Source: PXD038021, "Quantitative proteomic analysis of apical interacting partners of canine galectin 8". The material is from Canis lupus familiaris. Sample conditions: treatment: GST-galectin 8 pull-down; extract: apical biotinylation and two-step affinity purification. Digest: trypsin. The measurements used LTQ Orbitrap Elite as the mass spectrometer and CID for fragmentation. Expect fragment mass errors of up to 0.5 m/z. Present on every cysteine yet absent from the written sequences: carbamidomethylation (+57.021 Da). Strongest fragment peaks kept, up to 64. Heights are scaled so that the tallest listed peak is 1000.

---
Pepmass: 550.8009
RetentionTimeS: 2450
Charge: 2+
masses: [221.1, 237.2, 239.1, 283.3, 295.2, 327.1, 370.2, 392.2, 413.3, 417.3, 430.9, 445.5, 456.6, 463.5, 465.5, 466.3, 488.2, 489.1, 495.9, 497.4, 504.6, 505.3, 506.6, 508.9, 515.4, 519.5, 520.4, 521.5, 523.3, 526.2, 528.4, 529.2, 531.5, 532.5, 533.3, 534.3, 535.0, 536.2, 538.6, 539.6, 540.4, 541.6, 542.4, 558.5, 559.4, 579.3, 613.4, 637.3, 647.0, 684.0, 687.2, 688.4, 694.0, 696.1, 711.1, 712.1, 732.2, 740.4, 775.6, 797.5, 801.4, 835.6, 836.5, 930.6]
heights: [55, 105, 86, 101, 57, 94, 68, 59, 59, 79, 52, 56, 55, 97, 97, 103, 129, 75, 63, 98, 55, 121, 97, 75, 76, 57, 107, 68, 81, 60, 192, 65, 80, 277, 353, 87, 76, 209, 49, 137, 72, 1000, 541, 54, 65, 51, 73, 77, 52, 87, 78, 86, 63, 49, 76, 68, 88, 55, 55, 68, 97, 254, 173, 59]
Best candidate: VAELEAALQ(+0.98)R
Probability: 98%
Could also be: nothing close
Mods: deamidation on Q9
Protein: Keratin, type II cytoskeletal 8 (KRT8, A0A8C0TLW9)
Protein's organism: Canis lupus
Neutral mass: 1099.587 Da
Residues whose order the peaks leave open: V1-E3, E5-A6, Q9-R10
Fragment matches:
precursor-H2O++	541.6
y4	488.2
y7	801.4
y6	688.4
y3	417.3
b6	613.4
b8	797.5
b4	413.3